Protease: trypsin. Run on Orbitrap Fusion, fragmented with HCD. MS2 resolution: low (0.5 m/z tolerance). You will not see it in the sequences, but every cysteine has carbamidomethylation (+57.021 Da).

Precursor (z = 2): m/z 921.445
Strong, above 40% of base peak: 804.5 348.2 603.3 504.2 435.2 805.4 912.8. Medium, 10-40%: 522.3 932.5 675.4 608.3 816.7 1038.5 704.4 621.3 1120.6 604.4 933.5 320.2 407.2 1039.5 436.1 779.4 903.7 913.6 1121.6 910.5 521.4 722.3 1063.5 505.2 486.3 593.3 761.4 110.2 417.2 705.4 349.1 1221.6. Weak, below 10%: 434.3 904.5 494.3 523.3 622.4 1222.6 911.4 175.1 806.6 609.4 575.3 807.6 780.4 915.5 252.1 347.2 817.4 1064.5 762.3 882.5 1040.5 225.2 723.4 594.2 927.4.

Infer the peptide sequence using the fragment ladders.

The 2+ precursor ion, m/z 921.445, has neutral mass 1840.875 Da.

y ions, from the C-terminus, starting at water plus a proton (19.018):
y1 175.1: +156.1 = R
y3 347.2: +172.1 = a gap (could be A + T, or D + G, in either order)
y4 434.3: +87.1 = S
y5 521.4: +87.1 = S
y6 608.3: +86.9 = S
y8 804.5: +196.2 = a gap (could be P + V, in either order)
y9 932.5: +128.0 = K/Q
y10 1063.5: +131.0 = M
y11 1120.6: +57.1 = G
y12 1221.6: +101.0 = T
End of the y ladder to MH+: 620.3 = an open gap

b series, N-terminal end first, starting from the mass of a proton (1.007):
b(n) 348.2: +347.2 = an open gap
b(n) 435.2: +87.0 = S
b(n) 522.3: +87.1 = S
b(n) 621.3: +99.0 = V
b(n) 722.3: +101.0 = T
b(n) 779.4: +57.1 = G
b(n) 910.5: +131.1 = M
b(n) 1038.5: +128.0 = K/Q

Reading, N- to C-terminus: {347.2}SSVTGM(K/Q){196.2}SSS{172.1}R (unresolved stretches are given as masses).

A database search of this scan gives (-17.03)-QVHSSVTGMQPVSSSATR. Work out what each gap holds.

347.2 = (-17.03)-QVH (calculated 347.159)
196.2 = PV (calculated 196.121)
172.1 = AT (calculated 172.085)
The peptide's calculated mass is 1840.874 Da.

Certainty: 99%
What each peak is:
- 110.2: H immonium
- 175.1: y1
- 320.2: a3
- 347.2: y3
- 348.2: b3
- 407.2: a4
- 417.2: b4-H2O or y4-NH3
- 434.3: y4
- 435.2: b4
- 436.1: b4 13C
- 494.3: a5
- 504.2: b5-H2O
- 521.4: y5
- 522.3: b5
- 523.3: b5 13C
- 593.3: a6
- 603.3: b6-H2O
- 608.3: y6
- 609.4: y6 13C
- 621.3: b6
- 622.4: b6 13C
- 704.4: b7-H2O or y14²⁺
- 722.3: b7
- 723.4: b7 13C
- 761.4: b8-H2O
- 779.4: b8
- 780.4: b8 13C
- 804.5: y8
- 805.4: y8 13C
- 816.7: y16²⁺
- 882.5: a9
- 910.5: b9
- 911.4: b9 13C
- 912.8: parent-H2O²⁺
- 915.5: y9-NH3
- 932.5: y9
- 933.5: y9 13C
- 1038.5: b10
- 1039.5: b10 13C
- 1063.5: y10
- 1064.5: y10 13C
- 1120.6: y11
- 1121.6: y11 13C
- 1221.6: y12
- 1222.6: y12 13C